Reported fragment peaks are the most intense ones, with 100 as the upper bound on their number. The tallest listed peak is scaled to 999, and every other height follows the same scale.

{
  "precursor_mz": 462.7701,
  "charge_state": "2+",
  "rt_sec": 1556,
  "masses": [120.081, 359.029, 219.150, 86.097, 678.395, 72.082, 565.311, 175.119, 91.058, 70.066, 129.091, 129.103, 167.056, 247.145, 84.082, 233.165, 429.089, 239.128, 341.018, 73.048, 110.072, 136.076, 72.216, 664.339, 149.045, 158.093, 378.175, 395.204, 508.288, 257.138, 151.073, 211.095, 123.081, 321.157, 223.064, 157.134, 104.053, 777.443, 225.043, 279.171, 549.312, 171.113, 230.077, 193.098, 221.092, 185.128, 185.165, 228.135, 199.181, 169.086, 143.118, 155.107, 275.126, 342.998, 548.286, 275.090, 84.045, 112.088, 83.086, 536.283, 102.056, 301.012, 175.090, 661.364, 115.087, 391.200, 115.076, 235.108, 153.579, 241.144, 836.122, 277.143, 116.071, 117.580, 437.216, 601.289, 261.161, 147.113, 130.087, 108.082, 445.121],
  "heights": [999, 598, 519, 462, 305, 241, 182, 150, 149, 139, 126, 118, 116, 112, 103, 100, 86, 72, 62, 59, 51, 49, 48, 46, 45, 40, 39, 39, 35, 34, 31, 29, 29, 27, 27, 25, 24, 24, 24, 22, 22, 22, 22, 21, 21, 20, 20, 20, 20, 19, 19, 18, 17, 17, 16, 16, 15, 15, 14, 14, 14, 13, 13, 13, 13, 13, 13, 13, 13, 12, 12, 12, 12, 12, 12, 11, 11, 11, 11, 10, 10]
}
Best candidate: FVLGLGYR
Confidence: confident, 99%
Monoisotopic mass: 923.5229 Da
Cleavages seen: 5 of 7
Order not shown by the fragments: F1-V2, G6-Y7
Peaks accounted for: 72.082 is immonium V | 86.097 is immonium L/I | 112.088 is immonium R-NH3 | 120.081 is immonium F | 136.076 is immonium Y | 143.118 is int LG-CO | 158.093 is y1-NH3 | 171.113 is int LG | 175.119 is y1 | 193.098 is int GY-CO | 219.150 is a2 | 221.092 is int GY | 228.135 is int GLG | 247.145 is b2 | 321.157 is y2-NH3 | 378.175 is y3-NH3 | 391.200 is int GLGY | 395.204 is y3 | 508.288 is y4 | 548.286 is y5-NH3 | 565.311 is y5 | 661.364 is y6-NH3 | 678.395 is y6

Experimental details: Species of origin: Nitrospira moscoviensis. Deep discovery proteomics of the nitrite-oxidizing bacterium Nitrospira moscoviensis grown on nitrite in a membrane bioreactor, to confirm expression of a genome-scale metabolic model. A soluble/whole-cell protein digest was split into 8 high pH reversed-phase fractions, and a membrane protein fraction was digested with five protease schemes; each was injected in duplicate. Sample details: strain: M-1; genome: NZ_CP011801.1; material: cells; medium: NOB mineral salts medium with nitrite; setting: membrane bioreactor, steady state; extract: membrane protein fraction (DDM solubilised). Enzyme used for proteolysis: trypsin. Data were collected on Q Exactive.